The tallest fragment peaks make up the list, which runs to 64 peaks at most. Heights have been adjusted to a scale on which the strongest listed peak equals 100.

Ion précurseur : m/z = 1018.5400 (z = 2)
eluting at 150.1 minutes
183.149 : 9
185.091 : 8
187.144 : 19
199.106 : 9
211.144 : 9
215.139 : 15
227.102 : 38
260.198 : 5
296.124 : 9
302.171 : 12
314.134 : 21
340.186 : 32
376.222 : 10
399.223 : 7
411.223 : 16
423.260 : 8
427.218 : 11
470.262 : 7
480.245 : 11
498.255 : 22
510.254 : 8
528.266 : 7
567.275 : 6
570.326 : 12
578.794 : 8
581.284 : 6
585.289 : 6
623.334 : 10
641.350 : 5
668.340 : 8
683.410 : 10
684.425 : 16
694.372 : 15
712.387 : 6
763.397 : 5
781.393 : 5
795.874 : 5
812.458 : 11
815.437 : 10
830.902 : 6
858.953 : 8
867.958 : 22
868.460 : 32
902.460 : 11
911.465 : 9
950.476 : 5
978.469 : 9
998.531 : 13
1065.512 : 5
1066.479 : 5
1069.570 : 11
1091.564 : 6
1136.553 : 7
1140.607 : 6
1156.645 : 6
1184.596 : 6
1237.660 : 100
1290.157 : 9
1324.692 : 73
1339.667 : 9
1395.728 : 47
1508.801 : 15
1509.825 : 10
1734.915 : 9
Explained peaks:
- SP internal, 185.09
- a2, 187.14
- PE-CO internal, 199.11
- b2, 215.14
- PE internal, 227.10
- y2, 260.20
- SPE-H2O internal, 296.12
- b3, 302.17
- SPE internal, 314.13
- PEL internal, 340.19
- b4, 399.22
- PELA internal, 411.22
- y3, 423.26
- LSPE internal, 427.22
- PELAS internal, 498.26
- b5-H2O, 510.25
- b5, 528.27
- y4, 570.33
- b6-H2O, 623.33
- b6, 641.35
- PAAWEL internal, 668.34
- y5, 683.41
- b7-H2O, 694.37
- b7, 712.39
- y6, 812.46
- y15-H2O 2+, 858.95
- y15 2+, 867.96
- y15 2+ isotope, 868.46
- y16-H2O 2+, 902.46
- y16 2+, 911.47
- y7, 998.53
- y8, 1069.57
- y9, 1140.61
- y10, 1237.66
- y11, 1324.69
- y12, 1395.73
- y13, 1508.80
- y15, 1734.92
First choice: TLSPELASPAAWELFYIK (prob. 99%)
Modified residues: none
Elemental formula: C98H146N20O27
Calculated monoisotopic mass: 2035.0666 Da
Backbone bonds with an ion: 15 of 17
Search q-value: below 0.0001
Organism: [Clostridium] asparagiforme

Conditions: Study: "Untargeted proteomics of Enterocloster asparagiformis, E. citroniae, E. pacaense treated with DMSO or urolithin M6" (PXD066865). The sample: material: cell lysate; treatment: vehicle (DMSO); time: 4 h. The proteins underwent trypsin digestion. Mass spectrometer used: Orbitrap Fusion.